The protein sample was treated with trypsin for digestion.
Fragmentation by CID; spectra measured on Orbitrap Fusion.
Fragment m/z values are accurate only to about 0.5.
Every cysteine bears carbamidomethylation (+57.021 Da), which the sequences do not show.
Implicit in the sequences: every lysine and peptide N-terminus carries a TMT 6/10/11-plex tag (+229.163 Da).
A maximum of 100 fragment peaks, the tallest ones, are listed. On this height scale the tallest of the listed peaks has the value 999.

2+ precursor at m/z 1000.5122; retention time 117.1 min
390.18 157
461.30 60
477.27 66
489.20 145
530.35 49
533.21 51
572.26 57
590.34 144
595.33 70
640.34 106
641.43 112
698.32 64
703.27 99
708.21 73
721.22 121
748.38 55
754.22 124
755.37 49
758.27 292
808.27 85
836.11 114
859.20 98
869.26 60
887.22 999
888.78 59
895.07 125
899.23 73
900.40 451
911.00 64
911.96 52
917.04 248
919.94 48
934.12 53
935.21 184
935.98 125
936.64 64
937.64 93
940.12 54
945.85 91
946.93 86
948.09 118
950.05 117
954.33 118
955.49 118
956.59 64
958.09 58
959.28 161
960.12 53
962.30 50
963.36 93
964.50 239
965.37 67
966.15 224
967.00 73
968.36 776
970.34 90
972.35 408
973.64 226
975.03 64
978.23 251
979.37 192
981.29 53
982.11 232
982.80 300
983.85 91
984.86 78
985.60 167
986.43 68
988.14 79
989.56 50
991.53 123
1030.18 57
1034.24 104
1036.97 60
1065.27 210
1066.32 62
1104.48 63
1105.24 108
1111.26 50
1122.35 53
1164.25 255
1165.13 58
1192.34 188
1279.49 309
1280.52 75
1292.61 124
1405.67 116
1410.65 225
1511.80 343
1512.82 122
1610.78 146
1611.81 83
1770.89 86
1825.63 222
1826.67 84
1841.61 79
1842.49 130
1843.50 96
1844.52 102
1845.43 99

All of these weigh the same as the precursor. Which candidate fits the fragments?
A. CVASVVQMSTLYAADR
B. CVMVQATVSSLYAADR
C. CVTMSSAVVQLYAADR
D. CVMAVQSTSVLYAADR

Answer: C, CVTMSSAVVQLYAADR. Totals of matched b and y ions: 12 for A, 11 for B, 24 for C and 9 for D.

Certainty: high, 99%
Matched peaks:
- b1, 390.18
- b2, 489.20
- b3-H2O, 572.26
- y12²⁺, 640.34
- y6, 708.21
- b4, 721.22
- b5, 808.27
- y7, 836.11
- b6, 895.07
- y8, 935.21
- b7-H2O, 948.09
- b7, 966.15
- b7 M+1, 967.00
- p-H2O²⁺, 991.53
- y9, 1034.24
- b8, 1065.27
- b8 M+1, 1066.32
- y10, 1105.24
- b9, 1164.25
- b9 M+1, 1165.13
- y11, 1192.34
- y12, 1279.49
- y12 M+1, 1280.52
- b10, 1292.61
- b11, 1405.67
- y13, 1410.65
- y14, 1511.80
- y14 M+1, 1512.82
- y15, 1610.78
- y15 M+1, 1611.81
- b15, 1825.63
- b15 M+1, 1826.67